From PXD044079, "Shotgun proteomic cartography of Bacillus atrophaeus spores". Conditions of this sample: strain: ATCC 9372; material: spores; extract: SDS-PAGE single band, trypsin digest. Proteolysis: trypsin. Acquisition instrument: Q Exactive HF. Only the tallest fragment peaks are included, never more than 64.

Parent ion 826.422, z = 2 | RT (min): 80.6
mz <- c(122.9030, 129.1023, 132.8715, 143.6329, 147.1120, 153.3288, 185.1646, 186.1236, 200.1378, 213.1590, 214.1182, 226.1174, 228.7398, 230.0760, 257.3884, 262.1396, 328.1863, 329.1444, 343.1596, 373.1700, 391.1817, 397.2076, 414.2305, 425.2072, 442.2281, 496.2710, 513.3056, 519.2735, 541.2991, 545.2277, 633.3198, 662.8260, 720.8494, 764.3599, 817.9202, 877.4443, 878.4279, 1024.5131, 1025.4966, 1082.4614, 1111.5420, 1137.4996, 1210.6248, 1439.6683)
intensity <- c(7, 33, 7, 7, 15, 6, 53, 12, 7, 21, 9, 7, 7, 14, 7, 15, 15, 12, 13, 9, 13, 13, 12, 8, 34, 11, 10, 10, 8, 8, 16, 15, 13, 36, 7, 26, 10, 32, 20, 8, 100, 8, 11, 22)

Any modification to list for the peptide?
No, there is none to report.

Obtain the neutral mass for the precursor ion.
First m/z − 1.00728, then × 2: 1650.829 Da.

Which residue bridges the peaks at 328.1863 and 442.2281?
The gap equals 114.0418 and corresponds to asparagine (N), which has a residue mass of 114.0429.

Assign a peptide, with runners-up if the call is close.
{"VLDNVSFIMNKEDK": "high, 99%"}

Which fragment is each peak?
147.11 y1, 262.14 y2, 391.18 y3, 519.27 y4, 633.32 y5, 764.36 y6, 877.44 y7, 1024.51 y8, 1111.54 y9, 1210.62 y10, 662.83 y11++, 1439.67 y12, 213.16 b2, 328.19 b3, 442.23 b4, 541.30 b5, 129.10 y1-H2O, 373.17 y3-H2O, 425.21 b4-NH3, 185.16 a2, 513.31 a5, 186.12 internal NV-CO, 214.12 internal NV, 230.08 internal DN, 329.14 internal DNV, 343.16 internal LDN

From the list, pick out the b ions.
b2, b3, b4 and b5.

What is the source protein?
ABC efflux transporter ATP-binding protein (BATR1942_04980, A0ABN3Z7D6), residues 334 to 347.